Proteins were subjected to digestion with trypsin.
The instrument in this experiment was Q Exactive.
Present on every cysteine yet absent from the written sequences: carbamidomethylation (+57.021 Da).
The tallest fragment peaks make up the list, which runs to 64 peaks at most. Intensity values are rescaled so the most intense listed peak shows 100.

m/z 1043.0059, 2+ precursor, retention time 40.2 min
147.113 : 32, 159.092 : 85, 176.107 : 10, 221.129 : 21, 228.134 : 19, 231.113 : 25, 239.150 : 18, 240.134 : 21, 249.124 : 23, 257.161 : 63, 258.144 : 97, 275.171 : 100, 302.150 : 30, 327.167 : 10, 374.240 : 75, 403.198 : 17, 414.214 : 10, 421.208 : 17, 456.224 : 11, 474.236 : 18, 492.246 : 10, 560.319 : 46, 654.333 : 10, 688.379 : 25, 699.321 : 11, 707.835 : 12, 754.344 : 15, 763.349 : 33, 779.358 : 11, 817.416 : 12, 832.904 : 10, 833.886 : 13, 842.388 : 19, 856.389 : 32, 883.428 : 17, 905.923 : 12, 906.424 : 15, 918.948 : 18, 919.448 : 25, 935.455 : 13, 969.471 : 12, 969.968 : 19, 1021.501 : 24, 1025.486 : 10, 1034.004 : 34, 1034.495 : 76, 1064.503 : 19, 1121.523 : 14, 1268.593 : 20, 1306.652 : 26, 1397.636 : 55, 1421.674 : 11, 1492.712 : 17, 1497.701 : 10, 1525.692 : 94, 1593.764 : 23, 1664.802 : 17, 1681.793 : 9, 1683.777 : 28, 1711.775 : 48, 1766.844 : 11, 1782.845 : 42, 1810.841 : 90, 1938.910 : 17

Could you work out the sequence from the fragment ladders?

The precursor at m/z 1043.0059 with charge 2+ has a neutral mass of 2083.997 Da.

y ladder from the C-terminus, baseline water + proton = 19.018:
y1 147.113: +128.095 = K
y2 275.171: +128.058 = Q
y3 374.240: +99.069 = V
y4 560.319: +186.079 = W
y5 688.379: +128.060 = Q
y6 817.416: +129.037 = E
y8 1021.501: +204.085 = possibly F + G (order not shown)
y10 1306.652: +285.151 = possibly E + R, or V + W (order not shown)
y11 1421.674: +115.022 = D
y12 1492.712: +71.038 = A
y13 1593.764: +101.052 = T
y14 1664.802: +71.038 = A
Intact peptide (MH+) less the final y ion: 420.20 = residues not identified by this step

b ions in order from the N-terminus, measured from a proton (1.007):
b2 249.124: +248.117 = possibly F + T (order not shown)
b4 421.208: +172.084 = possibly A + T (order not shown)
b5 492.246: +71.038 = A
b(n) 779.358: +287.112 = possibly T + W (order not shown)
b(n) 935.455: +156.097 = R
b(n) 1064.503: +129.048 = E
b(n) 1121.523: +57.020 = G
b(n) 1268.593: +147.070 = F
b(n) 1397.636: +129.043 = E
b(n) 1525.692: +128.056 = Q
b(n) 1711.775: +186.083 = W
b(n) 1810.841: +99.066 = V
b(n) 1938.910: +128.069 = Q
Step from the last b ion to MH+ less water: 128.08 = K

What the steps support is (248.117 Da)(172.084 Da)ATADREGFEQWVQK; they leave the rest open.

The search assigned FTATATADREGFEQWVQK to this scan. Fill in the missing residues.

- FT: calculated 248.116, observed 248.117
- AT: calculated 172.085, observed 172.084
Its calculated mass is 2083.996 Da, and the precursor gives 2083.997.

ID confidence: almost certain
Marked peaks:
| m/z | ion |
|---|---|
| 147.113 | y1+ |
| 275.171 | y2+ |
| 374.240 | y3+ |
| 560.319 | y4+ |
| 688.379 | y5+ |
| 817.416 | y6+ |
| 1021.501 | y8+ |
| 1306.652 | y10+ |
| 1421.674 | y11+ |
| 1492.712 | y12+ |
| 1593.764 | y13+ |
| 1664.802 | y14+ |
| 832.904 | y14++ |
| 883.428 | y15++ |
| 918.948 | y16++ |
| 969.471 | y17++ |
| 249.124 | b2+ |
| 421.208 | b4+ |
| 492.246 | b5+ |
| 779.358 | b8+ |
| 935.455 | b9+ |
| 1064.503 | b10+ |
| 1121.523 | b11+ |
| 1268.593 | b12+ |
| 1397.636 | b13+ |
| 699.321 | b13++ |
| 1525.692 | b14+ |
| 763.349 | b14++ |
| 1711.775 | b15+ |
| 856.389 | b15++ |
| 1810.841 | b16+ |
| 905.923 | b16++ |
| 1938.910 | b17+ |
| 257.161 | y2-H2O+ |
| 258.144 | y2-NH3+ |
| 231.113 | b2-H2O+ |
| 302.150 | b3-H2O+ |
| 403.198 | b4-H2O+ |
| 474.236 | b5-H2O+ |
| 754.344 | b14-H2O++ |
| 221.129 | a2+ |
| 1497.701 | a14+ |
| 1683.777 | a15+ |
| 1782.845 | a16+ |
| 1034.004 | p-H2O++ |
| 1034.495 | p-NH3++ |
| 228.134 | internal VQ |
| 414.214 | internal QWV |
| 159.092 | imm. W |
| 906.424 | b16++ iso1 |
| 919.448 | y16++ iso1 |
| 969.968 | y17++ iso1 |